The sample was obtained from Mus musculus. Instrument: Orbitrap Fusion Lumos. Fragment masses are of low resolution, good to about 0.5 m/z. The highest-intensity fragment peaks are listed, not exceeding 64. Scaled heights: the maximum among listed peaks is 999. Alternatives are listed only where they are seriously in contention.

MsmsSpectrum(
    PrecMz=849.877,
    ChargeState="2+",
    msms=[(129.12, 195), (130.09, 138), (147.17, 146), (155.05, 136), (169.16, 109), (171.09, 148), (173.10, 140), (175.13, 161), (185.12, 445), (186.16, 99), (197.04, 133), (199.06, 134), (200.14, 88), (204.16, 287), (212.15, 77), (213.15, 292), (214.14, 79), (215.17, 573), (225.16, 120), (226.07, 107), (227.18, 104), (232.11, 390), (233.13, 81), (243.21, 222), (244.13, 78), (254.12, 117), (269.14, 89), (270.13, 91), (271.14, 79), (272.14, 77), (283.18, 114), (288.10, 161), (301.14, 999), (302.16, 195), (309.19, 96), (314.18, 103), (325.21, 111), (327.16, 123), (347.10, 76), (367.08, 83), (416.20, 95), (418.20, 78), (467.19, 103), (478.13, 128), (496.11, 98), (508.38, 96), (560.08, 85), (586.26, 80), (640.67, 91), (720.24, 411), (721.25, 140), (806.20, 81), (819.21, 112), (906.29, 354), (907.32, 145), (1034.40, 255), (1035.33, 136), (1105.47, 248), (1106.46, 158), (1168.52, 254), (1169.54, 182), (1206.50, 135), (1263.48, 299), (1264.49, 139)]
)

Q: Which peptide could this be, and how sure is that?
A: EILGT(+79.97)AQSVGCNVDGR
Confidence: firm
Runners-up: n/a

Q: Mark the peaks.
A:
y(1): 175.13
a(2): 215.17
b(2)-H2O: 225.16
y(2): 232.11
b(2): 243.21
y(3): 347.10
y(7): 720.24
y(7) isotope: 721.25
y(8): 819.21
y(9): 906.29
y(9) isotope: 907.32
y(10): 1034.40
y(10) isotope: 1035.33
y(11): 1105.47
y(11) isotope: 1106.46

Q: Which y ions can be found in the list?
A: y1, y2, y3, y7, y8, y9, y10 and y11.

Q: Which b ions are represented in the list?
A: b2.

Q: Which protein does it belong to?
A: Large ribosomal subunit protein uL11 (Rpl12, P35979), residues 131 to 146.